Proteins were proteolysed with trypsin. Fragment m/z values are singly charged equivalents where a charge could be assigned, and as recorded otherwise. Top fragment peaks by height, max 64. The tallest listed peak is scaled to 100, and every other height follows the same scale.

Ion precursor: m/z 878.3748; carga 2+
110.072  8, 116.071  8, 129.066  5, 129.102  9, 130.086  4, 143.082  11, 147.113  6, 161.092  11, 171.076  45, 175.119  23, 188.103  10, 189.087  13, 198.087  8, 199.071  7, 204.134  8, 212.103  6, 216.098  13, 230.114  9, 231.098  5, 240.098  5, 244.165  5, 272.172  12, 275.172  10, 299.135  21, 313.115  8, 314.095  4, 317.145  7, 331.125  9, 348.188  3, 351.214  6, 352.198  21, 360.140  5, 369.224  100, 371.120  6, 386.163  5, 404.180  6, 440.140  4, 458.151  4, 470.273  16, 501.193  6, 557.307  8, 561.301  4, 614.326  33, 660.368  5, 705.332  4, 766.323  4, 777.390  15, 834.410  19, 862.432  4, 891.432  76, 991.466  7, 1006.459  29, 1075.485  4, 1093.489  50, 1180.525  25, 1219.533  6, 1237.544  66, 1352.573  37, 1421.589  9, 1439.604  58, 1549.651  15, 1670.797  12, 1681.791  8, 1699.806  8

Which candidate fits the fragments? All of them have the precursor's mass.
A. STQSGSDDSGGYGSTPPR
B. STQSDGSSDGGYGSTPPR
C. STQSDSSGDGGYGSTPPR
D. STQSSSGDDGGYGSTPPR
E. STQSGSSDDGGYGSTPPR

The answer is B.

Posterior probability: 99%
Peak identities: [(175.119, "y1"), (272.172, "y2"), (369.224, "y3"), (470.273, "y4"), (557.307, "y5"), (614.326, "y6"), (777.390, "y7"), (834.410, "y8"), (891.432, "y9"), (1006.459, "y10"), (1093.489, "y11"), (1180.525, "y12"), (1237.544, "y13"), (1352.573, "y14"), (1439.604, "y15"), (189.087, "b2"), (317.145, "b3"), (404.180, "b4"), (351.214, "y3-H2O"), (352.198, "y3-NH3"), (1075.485, "y11-H2O"), (1219.533, "y13-H2O"), (1421.589, "y15-H2O"), (1549.651, "y16-H2O"), (171.076, "b2-H2O"), (299.135, "b3-H2O"), (386.163, "b4-H2O"), (501.193, "b5-H2O"), (161.092, "a2"), (188.103, "QS-CO internal"), (198.087, "QS-H2O internal"), (212.103, "TQ-H2O internal"), (216.098, "QS internal"), (230.114, "TQ internal"), (313.115, "QSD-H2O internal"), (331.125, "QSD internal")]